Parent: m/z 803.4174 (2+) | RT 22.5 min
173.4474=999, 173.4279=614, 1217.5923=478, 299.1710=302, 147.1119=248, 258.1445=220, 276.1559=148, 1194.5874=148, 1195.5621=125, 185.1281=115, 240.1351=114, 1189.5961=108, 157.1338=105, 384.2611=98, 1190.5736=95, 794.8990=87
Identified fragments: 147.1119 (y1 +K); 276.1559 (y2 +E); 1194.5874 (y9); 185.1281 (b2 +LA); 299.1710 (b3 +N); 1217.5923 (b10); 258.1445 (y2-H2O); 157.1338 (a2); 1189.5961 (a10); 794.8990 (precursor-NH3^2)
First choice: LANLYNRENEIEK
Estimated confidence: 0.99
Next best: none found
Theoretical neutral mass: 1604.8158 Da
Precursor mass error: +2.7 ppm
Matched intensity: 49%
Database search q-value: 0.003
Species: Clostridioides difficile
Order taken from the database: L1-A2, Y5-E10

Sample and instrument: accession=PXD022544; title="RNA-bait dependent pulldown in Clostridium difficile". Origin (species): Clostridioides difficile 630. Sample details: strain: 630; material: cell lysate; extract: RNA-bait pull-down eluate (streptavidin beads). The protease used was trypsin. The instrument was Orbitrap Fusion, and the fragmentation method was HCD.